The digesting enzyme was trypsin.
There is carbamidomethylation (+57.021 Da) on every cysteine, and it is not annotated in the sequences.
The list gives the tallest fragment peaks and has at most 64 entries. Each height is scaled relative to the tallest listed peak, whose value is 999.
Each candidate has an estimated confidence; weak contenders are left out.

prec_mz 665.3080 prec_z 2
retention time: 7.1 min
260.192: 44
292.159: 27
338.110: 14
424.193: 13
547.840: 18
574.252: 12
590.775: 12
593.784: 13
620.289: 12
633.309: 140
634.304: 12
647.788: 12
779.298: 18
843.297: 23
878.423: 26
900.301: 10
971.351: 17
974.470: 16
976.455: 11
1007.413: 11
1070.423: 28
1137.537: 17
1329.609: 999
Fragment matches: 260.192 [y2 +IK], 878.423 [y8], 292.159 [b2 +KY], 843.297 [b6], 971.351 [b8 +GA], 1070.423 [b9 +V], 779.298 [b6-CH4SO], 424.193 [a3], 633.309 [precursor-CH4SO²⁺], 1329.609 [precursor]
Peptide call: KYCEM[Oxidation]DGAVIK
ID confidence: 90%
Lower-ranked matches: nothing close
Theoretical neutral mass: 1328.6105 Da
Precursor mass error: -6.8 ppm
Cleavages seen: 5 of 10
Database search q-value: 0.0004